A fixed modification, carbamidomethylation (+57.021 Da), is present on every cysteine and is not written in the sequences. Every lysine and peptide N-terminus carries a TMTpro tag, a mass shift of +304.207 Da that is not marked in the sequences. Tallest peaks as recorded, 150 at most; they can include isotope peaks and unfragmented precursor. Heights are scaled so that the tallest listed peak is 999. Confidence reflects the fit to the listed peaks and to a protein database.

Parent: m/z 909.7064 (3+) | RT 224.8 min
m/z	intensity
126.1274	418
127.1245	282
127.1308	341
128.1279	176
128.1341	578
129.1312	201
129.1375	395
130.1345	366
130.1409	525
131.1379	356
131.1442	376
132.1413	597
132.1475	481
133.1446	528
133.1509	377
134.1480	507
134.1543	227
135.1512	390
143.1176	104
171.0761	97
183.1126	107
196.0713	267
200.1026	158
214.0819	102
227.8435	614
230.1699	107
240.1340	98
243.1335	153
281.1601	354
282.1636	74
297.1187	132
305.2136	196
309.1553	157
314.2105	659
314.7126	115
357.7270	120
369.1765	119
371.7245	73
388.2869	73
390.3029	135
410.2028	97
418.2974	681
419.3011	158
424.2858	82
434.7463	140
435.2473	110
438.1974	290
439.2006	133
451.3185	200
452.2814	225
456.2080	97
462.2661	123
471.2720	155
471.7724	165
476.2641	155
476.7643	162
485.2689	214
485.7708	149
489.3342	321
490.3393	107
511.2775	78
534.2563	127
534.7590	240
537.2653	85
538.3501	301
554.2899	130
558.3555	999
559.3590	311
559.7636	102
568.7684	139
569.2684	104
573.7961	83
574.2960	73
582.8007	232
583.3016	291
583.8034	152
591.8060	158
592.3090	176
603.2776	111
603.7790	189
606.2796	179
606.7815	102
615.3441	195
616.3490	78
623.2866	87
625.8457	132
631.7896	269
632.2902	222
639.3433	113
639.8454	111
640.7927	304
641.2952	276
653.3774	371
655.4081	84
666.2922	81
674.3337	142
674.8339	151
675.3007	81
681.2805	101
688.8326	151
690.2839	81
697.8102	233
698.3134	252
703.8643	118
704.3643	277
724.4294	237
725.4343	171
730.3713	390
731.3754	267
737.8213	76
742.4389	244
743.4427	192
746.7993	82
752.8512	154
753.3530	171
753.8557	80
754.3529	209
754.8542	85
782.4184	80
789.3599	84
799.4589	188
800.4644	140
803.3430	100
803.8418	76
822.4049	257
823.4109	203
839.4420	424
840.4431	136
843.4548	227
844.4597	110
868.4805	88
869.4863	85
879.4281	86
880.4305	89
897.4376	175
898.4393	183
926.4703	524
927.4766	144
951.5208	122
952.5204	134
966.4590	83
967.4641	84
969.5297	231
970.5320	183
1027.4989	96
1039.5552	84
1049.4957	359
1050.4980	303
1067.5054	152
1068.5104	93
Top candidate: FYDLS(+79.97)DS(+79.97)DS(+79.97)NLSGEDSK 98%
Mass error: +1.4 ppm; Matched intensity: 37%; Bonds covered: 11 of 16; Protein match: ESF1 homolog (ESF1, Q9H501); Protein positions: 71-87; Organism: Homo sapiens; Observed mass: 2726.097 Da; Order not shown by the fragments: S5-N10
Peak annotations:
| m/z | ion |
|---|---|
| 126.13 | reporter ion |
| 127.12 | reporter ion |
| 127.13 | reporter ion |
| 128.13 | reporter ion |
| 128.13 | reporter ion |
| 129.13 | reporter ion |
| 129.14 | reporter ion |
| 130.13 | reporter ion |
| 130.14 | reporter ion |
| 131.14 | reporter ion |
| 131.14 | reporter ion |
| 132.14 | reporter ion |
| 132.15 | reporter ion |
| 133.14 | reporter ion |
| 133.15 | reporter ion |
| 134.15 | reporter ion |
| 134.15 | reporter ion |
| 135.15 | reporter ion |
| 305.21 | cleaved tag |
| 424.29 | a1 |
| 451.32 | y1 |
| 452.28 | b1 |
| 511.28 | y7-18^2+ |
| 538.35 | y2 |
| 615.34 | b2 |
| 616.35 | b2 isotope |
| 653.38 | y3 |
| 730.37 | b3 |
| 731.38 | b3 isotope |
| 782.42 | y4 |
| 839.44 | y5 |
| 840.44 | y5 isotope |
| 843.45 | b4 |
| 844.46 | b4 isotope |
| 926.47 | y6 |
| 927.48 | y6 isotope |
| 1027.50 | b6-98 |
| 1039.56 | y7 |

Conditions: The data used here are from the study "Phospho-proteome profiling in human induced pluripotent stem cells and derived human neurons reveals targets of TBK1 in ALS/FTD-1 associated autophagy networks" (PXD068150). Sample origin: Homo sapiens. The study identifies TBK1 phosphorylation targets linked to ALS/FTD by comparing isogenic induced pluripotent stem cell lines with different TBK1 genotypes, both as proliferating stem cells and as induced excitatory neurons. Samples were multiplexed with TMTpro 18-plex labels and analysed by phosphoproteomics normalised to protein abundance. Sample conditions: method: TMTpro 18-plex, Orbitrap HCD MS2. Enzymatic digestion was performed using trypsin. Peptides were fragmented with HCD.